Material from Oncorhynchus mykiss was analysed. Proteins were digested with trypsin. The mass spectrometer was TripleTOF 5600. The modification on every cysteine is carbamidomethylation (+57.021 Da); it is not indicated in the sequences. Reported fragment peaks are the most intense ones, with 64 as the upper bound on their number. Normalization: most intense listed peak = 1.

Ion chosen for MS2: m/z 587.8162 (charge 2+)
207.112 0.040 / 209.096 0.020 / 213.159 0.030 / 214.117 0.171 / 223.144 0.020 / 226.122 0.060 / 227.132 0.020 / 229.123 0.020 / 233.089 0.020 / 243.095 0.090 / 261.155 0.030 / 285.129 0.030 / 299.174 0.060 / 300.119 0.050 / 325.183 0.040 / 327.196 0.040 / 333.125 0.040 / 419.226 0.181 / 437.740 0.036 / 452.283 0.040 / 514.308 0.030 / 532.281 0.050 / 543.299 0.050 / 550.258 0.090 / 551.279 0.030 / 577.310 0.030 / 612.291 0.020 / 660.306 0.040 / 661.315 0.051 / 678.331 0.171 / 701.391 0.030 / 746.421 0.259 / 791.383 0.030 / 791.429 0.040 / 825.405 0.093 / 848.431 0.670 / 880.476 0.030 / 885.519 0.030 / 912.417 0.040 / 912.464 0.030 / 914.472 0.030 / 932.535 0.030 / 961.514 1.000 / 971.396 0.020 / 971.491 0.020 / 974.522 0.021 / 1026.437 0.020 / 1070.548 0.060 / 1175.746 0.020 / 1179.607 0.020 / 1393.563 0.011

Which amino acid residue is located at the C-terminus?
Lysine, i.e. K.

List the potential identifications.
NVIGLQMGTNK 0.99

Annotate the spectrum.
961.514 y9 | 848.431 y8 | 419.226 y4 | 214.117 b2 | 678.331 y6 | 550.258 y5 | 299.174 int GLQ | 660.306 y6-H2O | 261.155 y2 | 213.159 int VI | 914.472 b9

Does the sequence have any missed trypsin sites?
The peptide contains none.